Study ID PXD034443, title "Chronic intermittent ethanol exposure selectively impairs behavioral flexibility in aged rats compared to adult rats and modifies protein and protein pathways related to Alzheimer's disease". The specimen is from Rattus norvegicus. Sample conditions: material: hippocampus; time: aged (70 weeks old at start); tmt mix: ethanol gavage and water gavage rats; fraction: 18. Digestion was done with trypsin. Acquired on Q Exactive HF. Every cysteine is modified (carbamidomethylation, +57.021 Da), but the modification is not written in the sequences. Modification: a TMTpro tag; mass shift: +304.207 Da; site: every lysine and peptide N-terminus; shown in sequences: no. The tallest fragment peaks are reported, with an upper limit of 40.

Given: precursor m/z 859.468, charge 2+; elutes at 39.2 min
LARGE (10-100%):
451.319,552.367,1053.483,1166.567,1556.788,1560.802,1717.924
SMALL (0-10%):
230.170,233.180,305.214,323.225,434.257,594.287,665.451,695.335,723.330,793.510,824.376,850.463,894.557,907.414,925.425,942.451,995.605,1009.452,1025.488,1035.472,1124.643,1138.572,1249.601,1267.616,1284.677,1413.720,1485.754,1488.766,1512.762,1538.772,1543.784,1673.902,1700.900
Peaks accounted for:
* 451.32 = y1+ +K
* 552.37 = y2+ +T
* 665.45 = y3+ +I
* 793.51 = y4+ +Q
* 894.56 = y5+ +T
* 995.61 = y6+ +T
* 1124.64 = y7+ +E
* 1284.68 = y8+ +C
* 434.26 = b1+ +E
* 594.29 = b2+ +C
* 723.33 = b3+ +E
* 824.38 = b4+ +T
* 925.43 = b5+ +T
* 1053.48 = b6+ +Q
* 1166.57 = b7+ +I
* 1267.62 = b8+ +T
* 907.41 = b5-H2O+
* 1035.47 = b6-H2O+
* 1249.60 = b8-H2O+
* 695.34 = a3+
* 1025.49 = a6+
* 1138.57 = a7+
* 850.46 = parent-H2O++
* 1717.92 = parent+
* 305.21 = cleaved tag
Proposed peptide: ECETTQITK (0.99)
Modifications: only the fixed ones | Elemental formula: C60[13C]14H126N14[15N]4O25S | Calculated mass: 1716.9213 Da | Intensity explained: 63% | Bond coverage: 8 of 8 | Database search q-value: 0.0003 | Organism: Rattus norvegicus | Precursor neutral mass: 1716.921 Da